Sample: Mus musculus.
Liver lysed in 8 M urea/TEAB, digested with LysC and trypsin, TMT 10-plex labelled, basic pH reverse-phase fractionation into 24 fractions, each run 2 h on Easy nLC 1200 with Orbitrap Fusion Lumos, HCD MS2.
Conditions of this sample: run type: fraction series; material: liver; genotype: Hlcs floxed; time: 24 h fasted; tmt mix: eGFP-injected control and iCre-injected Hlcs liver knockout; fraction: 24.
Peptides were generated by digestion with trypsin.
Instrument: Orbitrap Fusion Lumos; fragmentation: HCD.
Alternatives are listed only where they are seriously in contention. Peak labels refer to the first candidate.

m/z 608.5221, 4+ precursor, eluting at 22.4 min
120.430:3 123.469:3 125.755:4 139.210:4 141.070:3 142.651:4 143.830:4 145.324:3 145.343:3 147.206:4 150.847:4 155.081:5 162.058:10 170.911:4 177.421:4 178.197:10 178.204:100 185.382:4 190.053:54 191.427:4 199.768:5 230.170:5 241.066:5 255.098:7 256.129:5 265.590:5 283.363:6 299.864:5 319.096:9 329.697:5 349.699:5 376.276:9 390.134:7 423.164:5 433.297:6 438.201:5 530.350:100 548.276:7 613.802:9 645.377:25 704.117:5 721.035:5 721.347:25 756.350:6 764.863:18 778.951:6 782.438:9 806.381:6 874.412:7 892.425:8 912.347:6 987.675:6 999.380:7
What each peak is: 530.350 -> y(3), 190.053 -> b(1), 645.377 -> y(4), 721.347 -> y(12)++, 764.863 -> y(13)++, 162.058 -> a(1), 376.276 -> y(1), 782.438 -> y(5), 319.096 -> b(2), 613.802 -> y(9)++, 892.425 -> y(16)++, 390.134 -> b(3), 255.098 -> b(2)-CH4SO, 806.381 -> y(14)-H2O++, 756.350 -> y(13)-NH3++, 433.297 -> y(2), 230.170 -> whole tag, 256.129 -> internal-PGT, 155.081 -> internal-PG
Best hit: [+42.0106]-M[+15.9949]EANGSPGTSGSANDSQHDPGK[+229.1629]
Match probability: 99%
Formula: C93[13C]4H152N29[15N]O41S
Mass error: +1.5 ppm
Intensity explained: 56%
Backbone bonds with an ion: 12 of 21
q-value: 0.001
Order taken from the database: N4-S6, P7-T9, G11-A13, N14-Q17